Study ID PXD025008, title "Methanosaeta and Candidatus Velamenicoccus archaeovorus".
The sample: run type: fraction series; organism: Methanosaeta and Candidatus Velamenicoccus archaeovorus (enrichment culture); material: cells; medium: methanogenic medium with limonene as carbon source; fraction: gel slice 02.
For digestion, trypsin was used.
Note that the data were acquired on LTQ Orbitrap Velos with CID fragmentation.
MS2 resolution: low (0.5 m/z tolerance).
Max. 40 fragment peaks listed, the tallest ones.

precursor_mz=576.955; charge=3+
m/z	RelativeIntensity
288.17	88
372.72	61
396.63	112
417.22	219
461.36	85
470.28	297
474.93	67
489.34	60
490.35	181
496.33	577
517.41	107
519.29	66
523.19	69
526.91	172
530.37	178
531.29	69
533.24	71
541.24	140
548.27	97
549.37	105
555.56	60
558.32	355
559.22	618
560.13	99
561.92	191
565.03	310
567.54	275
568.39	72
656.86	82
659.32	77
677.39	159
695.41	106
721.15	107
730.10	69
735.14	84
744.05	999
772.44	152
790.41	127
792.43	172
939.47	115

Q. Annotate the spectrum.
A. 288.17 (y2+ +LR); 417.22 (y3+ +E); 530.37 (y4+ +L); 677.39 (y5+ +M[Oxidation]); 792.43 (y6+ +D); 939.47 (y7+ +F); 470.28 (y7++); 695.41 (y11++); 744.05 (y12++ +P); 790.41 (b7+); 656.86 (b11++); 461.36 (y7-H2O++); 496.33 (b5-H2O+); 772.44 (b7-H2O+); 526.91 (y8++ or b9++); 531.29 (y4+ isotope)

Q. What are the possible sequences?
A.
#1 ELPSSYIFDM[Oxidation]LELR: confident, 99%